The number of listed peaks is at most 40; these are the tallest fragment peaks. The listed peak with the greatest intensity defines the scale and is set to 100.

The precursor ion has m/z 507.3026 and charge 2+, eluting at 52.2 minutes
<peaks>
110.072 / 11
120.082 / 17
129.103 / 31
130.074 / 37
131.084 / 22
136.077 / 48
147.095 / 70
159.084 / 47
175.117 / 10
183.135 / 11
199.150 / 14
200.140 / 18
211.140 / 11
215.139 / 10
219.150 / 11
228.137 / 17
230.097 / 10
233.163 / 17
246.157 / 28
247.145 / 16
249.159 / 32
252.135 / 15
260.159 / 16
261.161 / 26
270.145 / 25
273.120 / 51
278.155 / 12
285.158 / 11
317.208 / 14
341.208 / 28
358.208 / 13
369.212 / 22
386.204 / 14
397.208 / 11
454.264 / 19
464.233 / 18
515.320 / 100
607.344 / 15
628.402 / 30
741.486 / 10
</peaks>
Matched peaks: 129.103 is y1-18 | 249.159 is y5-18^2+ | 252.135 is internal PTA-18 | 270.145 is internal PTA | 273.120 is b3 | 285.158 is internal GNL | 358.208 is a4 | 369.212 is internal PTAV | 386.204 is b4 | 515.320 is y5 | 628.402 is y6 | 741.486 is y7
Top hit: TGNLIPTAVK
How sure: 0.90
PTMs: none
Calculated mass: 1012.5917 Da
Mass error: -1.0 ppm
Bonds covered: 3 of 9
Precursor neutral mass: 1012.591 Da

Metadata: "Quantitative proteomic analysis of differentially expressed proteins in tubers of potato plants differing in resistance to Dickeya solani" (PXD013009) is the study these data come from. The sample material stems from Solanum tuberosum. Enzyme used for proteolysis: trypsin. The data come from Q Exactive.